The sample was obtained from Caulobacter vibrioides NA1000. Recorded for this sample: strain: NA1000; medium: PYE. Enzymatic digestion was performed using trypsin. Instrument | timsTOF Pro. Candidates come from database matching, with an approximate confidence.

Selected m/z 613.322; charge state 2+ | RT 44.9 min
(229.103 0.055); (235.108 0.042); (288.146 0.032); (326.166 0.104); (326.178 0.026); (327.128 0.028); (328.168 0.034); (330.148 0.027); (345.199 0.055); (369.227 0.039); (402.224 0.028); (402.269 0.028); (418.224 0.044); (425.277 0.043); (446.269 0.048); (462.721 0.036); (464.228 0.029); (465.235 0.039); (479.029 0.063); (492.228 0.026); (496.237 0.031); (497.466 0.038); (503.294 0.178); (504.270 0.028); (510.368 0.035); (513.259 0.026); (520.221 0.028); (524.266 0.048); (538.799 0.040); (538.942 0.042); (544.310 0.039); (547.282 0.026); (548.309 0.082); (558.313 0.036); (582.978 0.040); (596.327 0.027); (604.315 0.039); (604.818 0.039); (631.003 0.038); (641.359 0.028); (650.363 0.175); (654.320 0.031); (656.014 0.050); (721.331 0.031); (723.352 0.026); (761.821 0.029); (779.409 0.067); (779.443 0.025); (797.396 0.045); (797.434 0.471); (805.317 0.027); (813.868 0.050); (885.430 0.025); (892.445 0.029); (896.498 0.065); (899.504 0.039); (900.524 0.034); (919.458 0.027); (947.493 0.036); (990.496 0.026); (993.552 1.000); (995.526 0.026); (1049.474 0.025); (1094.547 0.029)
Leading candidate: MTPVFFGSALR (prob. 0.99)
PTMs: none | Elemental formula: C57H88N14O14S | Backbone bonds with an ion: 6 of 10 | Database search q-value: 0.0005 | From protein: Peptide chain release factor 3 (prfC, A0A0H3C769) | Measured neutral mass: 1224.629 Da | Termini: one end was not made by the enzyme | Order taken from the database: M1-T2, S8-R11
Peak identities: 446.269 y4, 503.294 y5, 650.363 y6, 797.434 y7, 896.498 y8, 993.552 y9, 330.148 b3, 723.352 b6, 538.799 y10-H2O²⁺, 604.315 prec-H2O²⁺, 604.818 prec-H2O²⁺ M+1